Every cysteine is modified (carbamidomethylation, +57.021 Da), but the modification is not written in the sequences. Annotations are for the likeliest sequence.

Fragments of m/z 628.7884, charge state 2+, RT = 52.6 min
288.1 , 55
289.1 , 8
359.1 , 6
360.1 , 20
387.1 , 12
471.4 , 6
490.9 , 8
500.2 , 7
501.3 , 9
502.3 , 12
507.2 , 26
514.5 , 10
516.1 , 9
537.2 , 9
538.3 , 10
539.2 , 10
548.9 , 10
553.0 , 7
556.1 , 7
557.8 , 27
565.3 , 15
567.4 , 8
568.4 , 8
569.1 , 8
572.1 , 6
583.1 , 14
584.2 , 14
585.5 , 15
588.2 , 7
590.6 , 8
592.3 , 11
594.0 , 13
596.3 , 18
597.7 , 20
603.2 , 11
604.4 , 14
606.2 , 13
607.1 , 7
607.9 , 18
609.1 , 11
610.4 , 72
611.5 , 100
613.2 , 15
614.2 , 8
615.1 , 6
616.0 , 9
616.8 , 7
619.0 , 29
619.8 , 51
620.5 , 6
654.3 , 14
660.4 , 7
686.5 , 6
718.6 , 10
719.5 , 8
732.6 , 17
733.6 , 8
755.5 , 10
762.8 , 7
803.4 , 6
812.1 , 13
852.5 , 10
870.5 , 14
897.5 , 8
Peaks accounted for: 359.1 [a3], 360.1 [y3], 387.1 [b3], 502.3 [b4], 507.2 [y4], 557.8 [y9++], 603.2 [b5], 619.8 [prec-H2O++], 654.3 [y5], 755.5 [y6], 870.5 [y7], 897.5 [b7]
Leading candidate: [Formyl]-NPFDTFFGQR (90%)
Formula: C58H77N15O17; Calculated monoisotopic mass: 1255.5622 Da; Bonds covered: 6 of 9; Protein match: DnaJ homolog subfamily B member 1 (DNAJB1, P25685); Observed mass: 1255.562 Da; Order not shown by the fragments: P2-F3, G8-R10

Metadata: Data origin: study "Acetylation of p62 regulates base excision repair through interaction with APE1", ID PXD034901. The specimen is from Homo sapiens. Conditions of this sample: material: cells; genotype: Flag-p62 K264Q (acetylation-mimic) expression; treatment: pull-down bait Flag-p62-K264Q; extract: Flag-M2 affinity purification. Proteolysis: trypsin. Precursors were fragmented using CID; instrument: LTQ Orbitrap Elite. Fragment tolerance: 0.5 m/z.